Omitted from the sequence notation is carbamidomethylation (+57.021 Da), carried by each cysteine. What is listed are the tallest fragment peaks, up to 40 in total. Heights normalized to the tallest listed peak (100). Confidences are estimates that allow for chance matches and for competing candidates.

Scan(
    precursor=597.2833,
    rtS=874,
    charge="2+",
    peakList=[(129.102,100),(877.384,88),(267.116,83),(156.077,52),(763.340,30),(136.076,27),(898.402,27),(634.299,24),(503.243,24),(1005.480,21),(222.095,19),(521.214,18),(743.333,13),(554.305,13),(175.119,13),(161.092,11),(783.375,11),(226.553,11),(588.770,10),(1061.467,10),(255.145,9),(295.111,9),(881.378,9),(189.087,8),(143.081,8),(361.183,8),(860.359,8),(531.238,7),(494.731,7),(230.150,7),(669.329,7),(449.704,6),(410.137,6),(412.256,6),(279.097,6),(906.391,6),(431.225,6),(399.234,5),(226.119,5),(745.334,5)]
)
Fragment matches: y1 (175.119), y3 (361.183), y4 (521.214), y5 (634.299), y6 (763.340), y7 (877.384), y8 (1005.480), y8++ (503.243), b2 (189.087), b4 (431.225), y6-H2O (745.334), y7-NH3 (860.359), y8-NH3++ (494.731), a2 (161.092), precursor-NH3++ (588.770)
Putative peptide: STKNELCGER [0.99]
Modifications: only the fixed ones
Formula: C46H80N16O19S
Backbone bonds with an ion: 7 of 9
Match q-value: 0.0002
Protein: Uncharacterized protein (Ferpe_1141, H9UCJ9)
Protein's organism: Fervidobacterium pennivorans

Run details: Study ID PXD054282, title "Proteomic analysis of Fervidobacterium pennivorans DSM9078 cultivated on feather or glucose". Taxon: Fervidobacterium pennivorans DSM 9078. Conditions of this sample: strain: DSM 9078; genome: CP003260. Digested with trypsin. What were the spectra measured on? Orbitrap Exploris 480.